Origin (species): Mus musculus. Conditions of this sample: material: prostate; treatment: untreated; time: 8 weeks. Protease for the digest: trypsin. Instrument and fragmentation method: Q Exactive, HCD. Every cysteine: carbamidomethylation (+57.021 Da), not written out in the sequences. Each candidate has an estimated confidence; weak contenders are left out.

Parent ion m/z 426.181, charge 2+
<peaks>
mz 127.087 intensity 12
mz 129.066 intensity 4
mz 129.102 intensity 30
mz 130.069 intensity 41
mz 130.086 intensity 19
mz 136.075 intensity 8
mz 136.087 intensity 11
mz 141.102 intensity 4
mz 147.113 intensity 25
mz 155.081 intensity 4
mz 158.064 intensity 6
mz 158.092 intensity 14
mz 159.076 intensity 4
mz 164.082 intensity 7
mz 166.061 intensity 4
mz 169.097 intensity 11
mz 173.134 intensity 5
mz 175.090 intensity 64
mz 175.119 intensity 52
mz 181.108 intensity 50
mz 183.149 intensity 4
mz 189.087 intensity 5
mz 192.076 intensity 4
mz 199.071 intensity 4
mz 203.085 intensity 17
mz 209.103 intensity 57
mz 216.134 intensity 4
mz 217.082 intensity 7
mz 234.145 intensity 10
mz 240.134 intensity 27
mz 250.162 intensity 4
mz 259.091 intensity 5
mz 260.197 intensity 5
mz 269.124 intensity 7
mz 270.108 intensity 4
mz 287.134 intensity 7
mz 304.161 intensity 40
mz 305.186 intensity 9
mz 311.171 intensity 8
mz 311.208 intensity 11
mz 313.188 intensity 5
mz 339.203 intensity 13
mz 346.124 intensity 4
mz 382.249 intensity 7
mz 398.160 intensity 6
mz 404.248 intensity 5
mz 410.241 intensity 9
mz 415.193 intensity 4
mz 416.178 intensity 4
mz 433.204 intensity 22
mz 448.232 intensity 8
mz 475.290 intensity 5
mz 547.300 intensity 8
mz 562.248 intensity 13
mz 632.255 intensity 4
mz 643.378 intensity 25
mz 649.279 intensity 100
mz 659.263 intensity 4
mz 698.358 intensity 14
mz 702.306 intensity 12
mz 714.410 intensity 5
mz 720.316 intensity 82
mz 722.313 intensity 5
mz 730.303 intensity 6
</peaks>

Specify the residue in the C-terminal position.
Arginine, R.

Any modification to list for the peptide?
Nope.

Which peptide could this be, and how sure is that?
MASEEER
Conf.: 99%

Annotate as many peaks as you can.
158.092 y1-NH3
159.076 internal AS
175.090 a2
175.119 y1
189.087 internal SE-CO
199.071 internal SE-H2O
203.085 b2
217.082 internal SE
259.091 internal EE
287.134 y2-NH3
304.161 y2
346.124 internal SEE
415.193 y3-H2O
416.178 y3-NH3
433.204 y3
562.248 y4
632.255 y5-NH3
649.279 y5
702.306 y6-H2O
720.316 y6

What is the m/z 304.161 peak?
m/z 304.161 is due to y2, that is, the last 2 residues (ER), charge 1+.

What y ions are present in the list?
y1, y2, y3, y4, y5 and y6.